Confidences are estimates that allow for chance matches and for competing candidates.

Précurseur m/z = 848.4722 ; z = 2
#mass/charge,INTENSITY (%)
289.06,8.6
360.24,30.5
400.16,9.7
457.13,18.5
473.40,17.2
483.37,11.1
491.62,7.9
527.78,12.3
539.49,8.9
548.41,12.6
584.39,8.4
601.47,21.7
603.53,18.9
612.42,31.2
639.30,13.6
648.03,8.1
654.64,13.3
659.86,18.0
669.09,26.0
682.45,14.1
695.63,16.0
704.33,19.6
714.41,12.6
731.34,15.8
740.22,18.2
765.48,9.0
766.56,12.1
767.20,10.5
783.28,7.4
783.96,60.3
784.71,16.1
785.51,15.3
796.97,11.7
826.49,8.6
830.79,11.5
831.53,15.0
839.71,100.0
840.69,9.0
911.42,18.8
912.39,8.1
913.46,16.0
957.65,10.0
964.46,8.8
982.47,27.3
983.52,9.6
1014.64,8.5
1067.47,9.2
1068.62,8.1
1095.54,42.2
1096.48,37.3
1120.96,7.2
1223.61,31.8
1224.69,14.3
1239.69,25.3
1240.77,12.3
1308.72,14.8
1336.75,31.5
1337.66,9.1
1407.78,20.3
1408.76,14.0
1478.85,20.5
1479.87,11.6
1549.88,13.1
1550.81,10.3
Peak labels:
* 289.06 = y3 +AAK
* 360.24 = y4 +A
* 473.40 = y5 +I
* 601.47 = y6 +Q
* 714.41 = y7 +L
* 913.46 = y10 +GAA
* 1014.64 = y11 +T
* 1239.69 = y13 +PQ
* 783.96 = y16²⁺ +GRN
* 457.13 = b4
* 682.45 = b6 +PQ
* 783.28 = b7 +T
* 911.42 = b9 +GA
* 982.47 = b10 +A
* 491.62 = b10²⁺
* 1095.54 = b11 +L
* 548.41 = b11²⁺
* 1223.61 = b12 +Q
* 612.42 = b12²⁺
* 1336.75 = b13 +I
* 1407.78 = b14 +A
* 1478.85 = b15 +A
* 1549.88 = b16 +A
* 584.39 = y6-NH3
* 765.48 = b7-H2O
* 964.46 = b10-H2O
* 839.71 = precursor-H2O²⁺
* 912.39 = b9 isotope
* 983.52 = b10 isotope
* 1224.69 = b12 isotope
* 1240.77 = y13 isotope
* 1337.66 = b13 isotope
* 1408.76 = b14 isotope
* 1479.87 = b15 isotope
* 1550.81 = b16 isotope
Top candidate: EGRNPQTGAALQIAAAK - 0.75; EGRNPQTGAAIQIAAAK - 0.20
These differ only by I and L, which have the same mass.
Precursor neutral mass: 1694.930 Da

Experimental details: Recorded for this sample: organism: Azotobacter chroococcum; strain: NCIMB 8003; material: cells. Protease: trypsin. Instrument and fragmentation method: Orbitrap Fusion, CID. Fragments were measured at unit resolution, so match them within 0.5 m/z.